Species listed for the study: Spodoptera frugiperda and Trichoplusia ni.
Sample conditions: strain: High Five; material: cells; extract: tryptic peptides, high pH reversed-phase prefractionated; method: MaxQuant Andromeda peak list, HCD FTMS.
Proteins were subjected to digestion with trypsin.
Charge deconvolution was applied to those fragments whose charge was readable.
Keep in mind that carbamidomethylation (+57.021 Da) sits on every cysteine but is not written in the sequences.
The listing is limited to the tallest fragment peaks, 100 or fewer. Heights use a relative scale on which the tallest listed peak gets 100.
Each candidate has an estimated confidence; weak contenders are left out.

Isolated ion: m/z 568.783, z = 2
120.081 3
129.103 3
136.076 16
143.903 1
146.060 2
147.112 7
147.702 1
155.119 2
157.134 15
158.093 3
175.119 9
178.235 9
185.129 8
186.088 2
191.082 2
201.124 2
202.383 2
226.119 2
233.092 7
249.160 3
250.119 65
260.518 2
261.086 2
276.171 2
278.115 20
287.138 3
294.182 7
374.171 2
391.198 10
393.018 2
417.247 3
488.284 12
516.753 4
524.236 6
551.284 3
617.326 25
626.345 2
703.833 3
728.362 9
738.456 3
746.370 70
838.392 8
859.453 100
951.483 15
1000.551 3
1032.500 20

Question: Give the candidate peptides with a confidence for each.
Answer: NYLEEALER
Confidence: 99%

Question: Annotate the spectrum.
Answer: 136.08 [imm(Y)], 157.13 [internal AL-CO], 158.09 [y1-NH3+], 175.12 [y1+], 185.13 [internal AL], 250.12 [a2+], 261.09 [b2-NH3+], 278.12 [b2+], 287.14 [y2-NH3+], 374.17 [b3-NH3+], 391.20 [b3+], 417.25 [y3+], 488.28 [y4+], 617.33 [y5+], 728.36 [y6-H2O+], 746.37 [y6+], 859.45 [y7+]